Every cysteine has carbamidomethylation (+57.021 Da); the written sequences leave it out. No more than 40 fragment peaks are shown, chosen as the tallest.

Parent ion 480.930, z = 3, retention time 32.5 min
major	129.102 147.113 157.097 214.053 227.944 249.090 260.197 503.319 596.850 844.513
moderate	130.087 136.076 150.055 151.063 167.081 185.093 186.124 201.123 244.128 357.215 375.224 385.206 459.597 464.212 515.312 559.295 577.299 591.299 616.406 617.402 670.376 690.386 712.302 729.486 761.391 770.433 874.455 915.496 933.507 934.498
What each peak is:
147.113,y1
260.197,y2
375.224,y3
503.319,y4
616.406,y5
729.486,y6
844.513,y7
596.850,y10++
249.090,b2
712.302,b6
591.299,b10++
129.102,y1-H2O
130.087,y1-NH3
357.215,y3-H2O
185.093,b2-CH4SO
459.597,prec-CH4SO+++
186.124,int(GK)
244.128,int(KD)
464.212,int(YGKD)
136.076,immonium Y
Assignment: TM[Oxidation]YGKDLIKDLK (99%)
Modifications: oxidation on M2 | Monoisotopic mass: 1439.7694 Da | Share of listed intensity explained: 65% | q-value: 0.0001 | Precursor neutral mass: 1439.768 Da | Order not fixed by the main ion series: T1-M2, Y3-K5

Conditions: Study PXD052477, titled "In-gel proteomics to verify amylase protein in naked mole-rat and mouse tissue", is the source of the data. Organisms in this study: Mus musculus and Heterocephalus glaber. The sample: extract: in-gel tryptic digest. Digestion: trypsin. MS2 spectra: HCD, acquired on Orbitrap Exploris 480.